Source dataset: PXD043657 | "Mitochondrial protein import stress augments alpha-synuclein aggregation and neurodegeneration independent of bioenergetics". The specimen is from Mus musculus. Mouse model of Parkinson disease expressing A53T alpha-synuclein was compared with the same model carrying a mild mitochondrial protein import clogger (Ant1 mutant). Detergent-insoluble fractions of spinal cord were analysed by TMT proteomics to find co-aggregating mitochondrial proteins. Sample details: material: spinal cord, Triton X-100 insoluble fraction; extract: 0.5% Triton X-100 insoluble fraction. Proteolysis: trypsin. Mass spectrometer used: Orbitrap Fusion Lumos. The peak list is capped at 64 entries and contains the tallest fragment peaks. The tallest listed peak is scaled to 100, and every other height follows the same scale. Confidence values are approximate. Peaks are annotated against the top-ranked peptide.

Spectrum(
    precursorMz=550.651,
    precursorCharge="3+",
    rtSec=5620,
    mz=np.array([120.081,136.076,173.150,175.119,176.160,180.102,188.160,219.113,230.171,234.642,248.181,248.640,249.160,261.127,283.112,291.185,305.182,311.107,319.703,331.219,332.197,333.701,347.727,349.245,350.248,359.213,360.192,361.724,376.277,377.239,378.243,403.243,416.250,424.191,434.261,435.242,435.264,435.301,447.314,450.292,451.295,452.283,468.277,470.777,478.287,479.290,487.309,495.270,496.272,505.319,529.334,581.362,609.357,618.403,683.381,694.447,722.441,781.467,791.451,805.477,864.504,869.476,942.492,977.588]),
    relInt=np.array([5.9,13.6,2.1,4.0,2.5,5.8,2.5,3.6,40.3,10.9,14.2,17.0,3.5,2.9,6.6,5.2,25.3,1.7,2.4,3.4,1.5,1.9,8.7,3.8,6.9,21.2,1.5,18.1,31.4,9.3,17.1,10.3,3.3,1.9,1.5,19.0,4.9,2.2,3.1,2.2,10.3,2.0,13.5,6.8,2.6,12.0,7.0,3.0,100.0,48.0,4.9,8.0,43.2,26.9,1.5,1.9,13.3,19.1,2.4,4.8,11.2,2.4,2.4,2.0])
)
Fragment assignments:
| m/z | ion |
|---|---|
| 496.272 | b2+ |
| 505.319 | y2+ |
| 609.357 | b3+ |
| 230.171 | whole tag |
| 376.277 | y1+ |
| 618.403 | y3+ |
| 305.182 | b3++ |
| 359.213 | b1+ |
| 781.467 | y4+ |
| 435.242 | b5++ |
| 361.724 | b4++ |
| 248.640 | b2++ |
| 136.076 | imm(Y) |
| 468.277 | a2+ |
| 722.441 | b4+ |
| 864.504 | y5-CH4SO+ |
| 581.362 | a3+ |
| 487.309 | y2-H2O+ |
| 283.112 | internal M(+15.99)Y-CO |
| 805.477 | b5-CH4SO+ |
| 331.219 | a1+ |
| 261.127 | internal LM(+15.99) |
| 869.476 | b5+ |
| 977.588 | y6-CH4SO+ |
| 424.191 | internal LM(+15.99)Y |
| 694.447 | a4+ |
| 311.107 | internal M(+15.99)Y |
Proposed peptides:
1. (+229.16)-EHLLM(+15.99)YLEK(+229.16) (very strong)
Mods: a TMT 6/10/11-plex tag on the N-terminus, oxidation on M5 and a TMT 6/10/11-plex tag on K9
Formula: C70[13C]8H126N14[15N]2O20S
Intensity explained: 73%
Observed mass: 1648.931 Da
Order not shown by the fragments: none